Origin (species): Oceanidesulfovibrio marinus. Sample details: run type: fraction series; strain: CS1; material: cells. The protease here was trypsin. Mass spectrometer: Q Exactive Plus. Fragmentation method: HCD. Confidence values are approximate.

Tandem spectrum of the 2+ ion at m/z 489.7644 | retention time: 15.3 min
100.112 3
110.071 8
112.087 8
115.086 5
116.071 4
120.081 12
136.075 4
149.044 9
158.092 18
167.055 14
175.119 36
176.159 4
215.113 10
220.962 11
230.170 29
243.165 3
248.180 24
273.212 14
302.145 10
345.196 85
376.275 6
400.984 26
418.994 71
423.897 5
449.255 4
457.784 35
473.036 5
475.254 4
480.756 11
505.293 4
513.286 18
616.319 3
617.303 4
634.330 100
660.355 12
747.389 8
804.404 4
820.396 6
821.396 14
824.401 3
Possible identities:
#1 [TMT6plex]-DPAFSGR (probable)
Molecular formula: C40[13C]4H68N11[15N]O13
Monoisotopic mass: 977.5133 Da
Explained intensity: 56%
Taxon: Oceanidesulfovibrio marinus
Precursor neutral mass: 977.514 Da
Order taken from the database: P2-A3
Fragment assignments:
175.119: y1
634.330: y6
345.196: b1
513.286: b3
660.355: b4
747.389: b5
804.404: b6
158.092: y1-NH3
215.113: y2-NH3
302.145: y3-NH3
616.319: y6-H2O
617.303: y6-NH3
480.756: precursor-H2O²⁺
112.087: Imm-R-NH3
120.081: Imm-F
230.170: intact tag